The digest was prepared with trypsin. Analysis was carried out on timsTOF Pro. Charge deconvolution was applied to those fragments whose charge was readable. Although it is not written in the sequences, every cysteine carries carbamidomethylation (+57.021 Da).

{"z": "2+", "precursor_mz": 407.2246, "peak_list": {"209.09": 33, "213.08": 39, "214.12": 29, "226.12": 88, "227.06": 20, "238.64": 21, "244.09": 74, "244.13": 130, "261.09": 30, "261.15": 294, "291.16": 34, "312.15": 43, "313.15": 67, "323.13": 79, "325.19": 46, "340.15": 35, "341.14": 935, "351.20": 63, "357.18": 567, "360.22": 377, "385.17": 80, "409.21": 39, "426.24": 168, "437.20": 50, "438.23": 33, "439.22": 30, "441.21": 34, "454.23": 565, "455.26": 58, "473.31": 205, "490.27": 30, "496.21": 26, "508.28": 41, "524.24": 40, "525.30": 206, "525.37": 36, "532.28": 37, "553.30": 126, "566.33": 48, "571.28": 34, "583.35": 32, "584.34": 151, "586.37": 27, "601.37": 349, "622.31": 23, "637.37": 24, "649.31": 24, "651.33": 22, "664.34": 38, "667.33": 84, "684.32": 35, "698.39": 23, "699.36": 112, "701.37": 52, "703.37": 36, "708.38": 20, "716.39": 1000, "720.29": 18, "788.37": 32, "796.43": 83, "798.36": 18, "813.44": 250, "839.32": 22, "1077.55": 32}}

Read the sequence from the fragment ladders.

The precursor appears at m/z 407.2246 with charge 2+; its neutral mass is 812.435 Da.

The y-ion series, read from the C-terminus, with a start of 19.018 (water plus a proton):
y2 261.15: +242.13 = a gap, perhaps E + L/I, or K + N
y3 360.22: +99.07 = V
y4 473.31: +113.09 = L/I
y5 601.37: +128.06 = Q
y6 716.39: +115.02 = D
Intact peptide (MH+) less the final y ion: 97.05 = P

The b-ion series, read from the N-terminus, with a start of 1.007 (one proton):
b2 213.08: +212.07 = a gap, perhaps D + P
b3 341.14: +128.06 = Q
b4 454.23: +113.09 = L/I
b5 553.30: +99.07 = V
b6 667.33: +114.03 = N
Gap from the last b ion to MH+ - H2O: 128.10 = K

The spectrum is assigned to PDQLVNK, calculated mass 812.439 Da. The steps do not tell L from I, so the letters chosen there are not shown by the ladders.

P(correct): 0.99
Peak labels:
m/z 261.15: y2
m/z 360.22: y3
m/z 473.31: y4
m/z 601.37: y5
m/z 716.39: y6
m/z 213.08: b2
m/z 341.14: b3
m/z 454.23: b4
m/z 553.30: b5
m/z 667.33: b6
m/z 244.13: y2-NH3
m/z 584.34: y5-NH3
m/z 698.39: y6-H2O
m/z 699.36: y6-NH3
m/z 323.13: b3-H2O
m/z 437.20: b4-NH3
m/z 313.15: a3
m/z 525.30: a5
m/z 813.44: p
m/z 214.12: internal-VN
m/z 244.09: internal-DQ
m/z 357.18: internal-DQL
m/z 455.26: internal-QLVN